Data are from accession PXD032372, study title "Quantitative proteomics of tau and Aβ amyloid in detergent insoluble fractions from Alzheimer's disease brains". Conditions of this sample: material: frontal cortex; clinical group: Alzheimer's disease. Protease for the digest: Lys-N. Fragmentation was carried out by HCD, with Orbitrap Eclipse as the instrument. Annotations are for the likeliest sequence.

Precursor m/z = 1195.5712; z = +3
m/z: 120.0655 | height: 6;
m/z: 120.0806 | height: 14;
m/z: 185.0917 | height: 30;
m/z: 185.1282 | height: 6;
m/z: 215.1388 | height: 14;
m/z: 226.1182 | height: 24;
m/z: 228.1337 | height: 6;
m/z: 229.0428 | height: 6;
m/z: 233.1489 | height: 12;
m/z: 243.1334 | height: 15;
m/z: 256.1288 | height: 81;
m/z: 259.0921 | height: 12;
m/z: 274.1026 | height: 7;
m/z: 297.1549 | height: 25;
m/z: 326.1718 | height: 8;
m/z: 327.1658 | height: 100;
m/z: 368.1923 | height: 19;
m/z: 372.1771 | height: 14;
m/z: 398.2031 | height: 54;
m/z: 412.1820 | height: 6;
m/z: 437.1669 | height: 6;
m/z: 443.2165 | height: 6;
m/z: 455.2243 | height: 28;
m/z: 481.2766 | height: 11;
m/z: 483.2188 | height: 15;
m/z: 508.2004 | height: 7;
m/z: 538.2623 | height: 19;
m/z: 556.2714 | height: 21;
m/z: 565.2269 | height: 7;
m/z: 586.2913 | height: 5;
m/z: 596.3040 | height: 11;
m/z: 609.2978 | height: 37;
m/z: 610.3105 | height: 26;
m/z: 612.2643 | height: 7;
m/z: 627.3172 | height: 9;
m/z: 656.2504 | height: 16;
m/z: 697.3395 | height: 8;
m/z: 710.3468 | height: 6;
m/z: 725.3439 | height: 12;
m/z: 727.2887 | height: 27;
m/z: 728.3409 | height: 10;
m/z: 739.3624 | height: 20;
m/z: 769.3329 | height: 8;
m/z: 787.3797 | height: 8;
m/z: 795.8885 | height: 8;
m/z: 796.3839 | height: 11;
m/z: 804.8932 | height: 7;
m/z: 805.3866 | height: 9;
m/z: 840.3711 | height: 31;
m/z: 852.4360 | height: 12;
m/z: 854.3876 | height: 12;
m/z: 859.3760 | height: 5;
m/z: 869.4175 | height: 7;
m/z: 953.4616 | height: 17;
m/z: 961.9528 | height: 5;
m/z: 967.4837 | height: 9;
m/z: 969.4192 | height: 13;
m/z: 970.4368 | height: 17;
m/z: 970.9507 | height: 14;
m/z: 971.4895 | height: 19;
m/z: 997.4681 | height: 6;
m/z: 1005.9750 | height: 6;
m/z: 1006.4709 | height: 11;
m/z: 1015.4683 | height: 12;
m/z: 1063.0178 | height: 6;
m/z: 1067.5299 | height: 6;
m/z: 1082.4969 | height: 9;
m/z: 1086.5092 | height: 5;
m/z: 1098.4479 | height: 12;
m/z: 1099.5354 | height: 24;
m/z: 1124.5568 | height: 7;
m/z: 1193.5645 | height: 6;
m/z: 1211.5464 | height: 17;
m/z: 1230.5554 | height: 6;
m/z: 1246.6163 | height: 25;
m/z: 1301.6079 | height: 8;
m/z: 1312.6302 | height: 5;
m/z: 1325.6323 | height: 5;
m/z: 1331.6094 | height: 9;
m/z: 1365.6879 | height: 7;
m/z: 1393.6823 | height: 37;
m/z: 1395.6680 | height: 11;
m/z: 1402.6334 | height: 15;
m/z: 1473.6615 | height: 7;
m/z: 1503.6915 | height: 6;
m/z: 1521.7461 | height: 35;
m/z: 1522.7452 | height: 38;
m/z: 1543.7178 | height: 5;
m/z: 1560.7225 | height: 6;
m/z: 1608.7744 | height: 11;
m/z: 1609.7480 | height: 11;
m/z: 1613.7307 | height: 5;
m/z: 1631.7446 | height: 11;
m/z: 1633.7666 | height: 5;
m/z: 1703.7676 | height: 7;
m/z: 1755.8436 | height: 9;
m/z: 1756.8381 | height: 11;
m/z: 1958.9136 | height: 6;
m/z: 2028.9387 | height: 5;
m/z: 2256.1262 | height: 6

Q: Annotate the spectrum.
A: [(120.07, "y1"), (233.15, "y2"), (185.09, "b2"), (256.13, "b3"), (327.17, "b4"), (398.20, "b5"), (455.22, "b6"), (556.27, "b7"), (1246.62, "b13"), (1393.68, "b14"), (697.34, "b14²⁺"), (1521.75, "b15"), (1608.77, "b16"), (804.89, "b16²⁺"), (1755.84, "b17"), (2028.94, "b20"), (215.14, "y2-H2O"), (1958.91, "y18-H2O"), (1312.63, "y23-H2O²⁺"), (538.26, "b7-H2O"), (609.30, "b8-H2O"), (710.35, "b9-H2O"), (795.89, "b16-H2O²⁺"), (796.38, "b16-NH3²⁺"), (869.42, "b17-H2O²⁺"), (1005.98, "b20-H2O²⁺"), (228.13, "a3"), (1365.69, "a14"), (185.13, "AL internal"), (226.12, "PQ internal"), (243.13, "LE internal"), (259.09, "EE internal"), (274.10, "SDA internal"), (297.15, "PQA internal"), (368.19, "PQAA internal"), (372.18, "LEE internal"), (412.18, "DPQA internal"), (437.17, "SFSD internal"), (443.22, "ALEE internal"), (481.28, "PQAAL internal"), (120.08, "immonium F"), (1006.47, "b20-H2O²⁺ 13C"), (1522.75, "b15 13C"), (1756.84, "b17 13C")]

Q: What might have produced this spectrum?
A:
- [Acetyl]-AAAAAGTATSQRFFQSFSDALIDEDPQAALEELT (prob. 0.99)

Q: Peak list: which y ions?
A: y1 and y2.

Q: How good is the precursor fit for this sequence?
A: Since the calculated m/z is 1195.5724, the error works out to -1.0 ppm.

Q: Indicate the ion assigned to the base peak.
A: m/z 327.1658 is b4: the first 4 residues (AAAA), charge 1+.

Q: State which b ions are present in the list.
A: b2, b3, b4, b5, b6, b7, b13, b14, b15, b16, b17 and b20.